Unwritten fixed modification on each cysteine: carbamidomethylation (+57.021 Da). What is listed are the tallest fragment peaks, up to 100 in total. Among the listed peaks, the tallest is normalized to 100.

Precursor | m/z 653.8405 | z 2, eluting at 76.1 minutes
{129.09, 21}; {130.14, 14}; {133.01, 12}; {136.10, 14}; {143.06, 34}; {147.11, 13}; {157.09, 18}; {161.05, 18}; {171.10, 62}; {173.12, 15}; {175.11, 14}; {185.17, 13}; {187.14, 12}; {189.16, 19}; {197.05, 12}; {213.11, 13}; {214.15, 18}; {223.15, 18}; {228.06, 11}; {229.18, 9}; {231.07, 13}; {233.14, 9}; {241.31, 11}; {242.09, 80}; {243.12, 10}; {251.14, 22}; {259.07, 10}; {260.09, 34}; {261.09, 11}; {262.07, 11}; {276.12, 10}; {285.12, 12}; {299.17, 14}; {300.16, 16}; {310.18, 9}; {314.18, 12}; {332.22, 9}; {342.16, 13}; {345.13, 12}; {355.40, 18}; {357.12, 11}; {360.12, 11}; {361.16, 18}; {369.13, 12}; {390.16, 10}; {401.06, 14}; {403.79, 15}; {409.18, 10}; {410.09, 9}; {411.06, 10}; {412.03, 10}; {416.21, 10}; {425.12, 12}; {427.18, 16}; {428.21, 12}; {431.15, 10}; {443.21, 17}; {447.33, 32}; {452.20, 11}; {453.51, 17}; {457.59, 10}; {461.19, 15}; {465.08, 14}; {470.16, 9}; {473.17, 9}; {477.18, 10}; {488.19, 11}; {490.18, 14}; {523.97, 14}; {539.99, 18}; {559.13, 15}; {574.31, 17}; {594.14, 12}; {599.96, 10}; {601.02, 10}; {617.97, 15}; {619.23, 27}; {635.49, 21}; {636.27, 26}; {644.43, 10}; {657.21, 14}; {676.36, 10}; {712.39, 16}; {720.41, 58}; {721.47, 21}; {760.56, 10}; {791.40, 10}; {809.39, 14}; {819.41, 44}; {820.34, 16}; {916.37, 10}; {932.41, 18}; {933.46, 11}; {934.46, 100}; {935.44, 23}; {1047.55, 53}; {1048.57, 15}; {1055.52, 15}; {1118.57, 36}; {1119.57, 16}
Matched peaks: 129.09 y1-H2O; 147.11 y1; 161.05 a2; 171.10 b2-H2O; 189.16 b2; 242.09 b3-H2O or y2-H2O; 260.09 y2 or b3; 345.13 a4; 361.16 y3; 470.16 b5-H2O; 488.19 b5; 490.18 y4; 619.23 y5; 720.41 y6; 721.47 y6 iso1; 819.41 y7; 820.34 y7 iso1; 934.46 y8; 935.44 y8 iso1; 1047.55 y9; 1048.57 y9 iso1; 1118.57 y10; 1119.57 y10 iso1
Putative peptide: STALDVTEETLK (0.99)
Chemical formula: C55H95N13O23; Calculated mass: 1305.6664 Da; Precursor error: +0.1 ppm; Protein match: Dehydrogenase/reductase SDR family member 7 (LOC101253077, A0A3Q7G1P9); Organism: Solanum lycopersicum; Measured neutral mass: 1305.666 Da; Order taken from the database: S1-T2, T10-L11

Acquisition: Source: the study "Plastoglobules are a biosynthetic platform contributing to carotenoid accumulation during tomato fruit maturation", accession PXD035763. Organism(s): Solanum lycopersicum. Experimental condition: strain: Micro-Tom; material: fruit plastoglobules. Digestion protease: trypsin. Instrument used: Orbitrap Exploris 480. Fragment tolerance: 0.5 m/z.